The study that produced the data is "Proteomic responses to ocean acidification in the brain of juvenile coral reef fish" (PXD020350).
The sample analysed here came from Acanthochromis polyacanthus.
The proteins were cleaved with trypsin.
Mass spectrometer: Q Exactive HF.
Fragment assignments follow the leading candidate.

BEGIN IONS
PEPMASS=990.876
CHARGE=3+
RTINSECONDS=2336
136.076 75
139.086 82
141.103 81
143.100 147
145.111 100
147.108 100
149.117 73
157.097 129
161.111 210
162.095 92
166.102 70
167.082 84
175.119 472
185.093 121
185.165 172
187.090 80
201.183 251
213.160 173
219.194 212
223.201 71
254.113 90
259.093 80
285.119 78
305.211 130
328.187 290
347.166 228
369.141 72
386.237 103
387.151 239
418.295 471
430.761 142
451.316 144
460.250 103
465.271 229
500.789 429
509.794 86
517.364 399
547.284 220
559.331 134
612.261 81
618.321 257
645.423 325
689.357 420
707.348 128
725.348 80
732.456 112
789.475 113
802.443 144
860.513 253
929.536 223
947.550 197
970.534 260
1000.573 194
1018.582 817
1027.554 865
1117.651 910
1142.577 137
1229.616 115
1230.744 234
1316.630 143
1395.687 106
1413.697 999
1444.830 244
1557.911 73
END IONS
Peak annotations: 175.119 y1, 347.166 y3, 460.250 y4, 547.284 y5, 618.321 y6, 689.357 y7, 802.443 y8, 970.534 y10, 1027.554 y11, 1142.577 y12, 1229.616 y13, 1316.630 y14, 1413.697 y15, 707.348 y15^2, 418.295 b1, 517.364 b2, 645.423 b3, 732.456 b4, 789.475 b5, 860.513 b6, 947.550 b7, 1018.582 b8, 1117.651 b9, 1230.744 b10, 1444.830 b12, 1557.911 b13, 1395.687 y15-H2O, 929.536 b7-H2O, 1000.573 b8-H2O, 157.097 internal-PS-CO, 167.082 internal-PS-H2O, 185.093 internal-PS, 185.165 internal-VI-CO, 213.160 internal-VI, 328.187 internal-IVD, 387.151 internal-PSSD, 305.211 cleaved tag
Ranked matches:
  [iTRAQ8plex]-LVQSGASAVIVDLPSSDGPALAASLGDR, 99%
Molecular formula: C121[13C]7H216N35[15N]O44
Theoretical neutral mass: 2969.5976 Da
Matched intensity: 76%
Taxon: Acanthochromis polyacanthus
Order taken from the database: V11-D12, P19-A20, G26-D27